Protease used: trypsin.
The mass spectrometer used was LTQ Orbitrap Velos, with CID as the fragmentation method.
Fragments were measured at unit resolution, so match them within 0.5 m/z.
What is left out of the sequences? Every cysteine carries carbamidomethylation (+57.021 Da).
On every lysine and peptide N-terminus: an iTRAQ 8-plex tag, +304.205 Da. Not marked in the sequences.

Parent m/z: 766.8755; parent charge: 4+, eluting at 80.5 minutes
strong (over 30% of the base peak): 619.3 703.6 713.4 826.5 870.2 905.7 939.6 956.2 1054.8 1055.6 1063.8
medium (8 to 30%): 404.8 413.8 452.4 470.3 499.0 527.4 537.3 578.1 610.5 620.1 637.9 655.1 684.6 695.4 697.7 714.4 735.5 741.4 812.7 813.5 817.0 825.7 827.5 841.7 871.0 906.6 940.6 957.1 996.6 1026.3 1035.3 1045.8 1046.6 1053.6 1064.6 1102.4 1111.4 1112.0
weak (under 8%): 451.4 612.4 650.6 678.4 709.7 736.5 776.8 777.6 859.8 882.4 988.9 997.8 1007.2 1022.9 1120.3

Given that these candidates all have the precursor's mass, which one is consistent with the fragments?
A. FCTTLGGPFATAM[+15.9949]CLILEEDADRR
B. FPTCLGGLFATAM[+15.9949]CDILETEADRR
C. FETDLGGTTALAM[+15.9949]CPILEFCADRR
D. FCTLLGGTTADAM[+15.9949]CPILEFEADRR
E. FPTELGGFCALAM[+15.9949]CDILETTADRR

Choice D, FCTLLGGTTADAM[+15.9949]CPILEFEADRR.

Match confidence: 99%
Peak identities: 776.8 = y12++ | 812.7 = y13++ | 870.2 = y14++ | 905.7 = y15++ | 956.2 = y16++ | 1035.3 = y18++ | 1063.8 = y19++ | 1120.3 = y20++ | 452.4 = b1+ | 612.4 = b2+ | 713.4 = b3+ | 826.5 = b4+ | 939.6 = b5+ | 996.6 = b6+ | 1053.6 = b7+ | 695.4 = b3-H2O+ | 714.4 = b3+ M+1 | 827.5 = b4+ M+1 | 940.6 = b5+ M+1 | 997.8 = b6+ M+1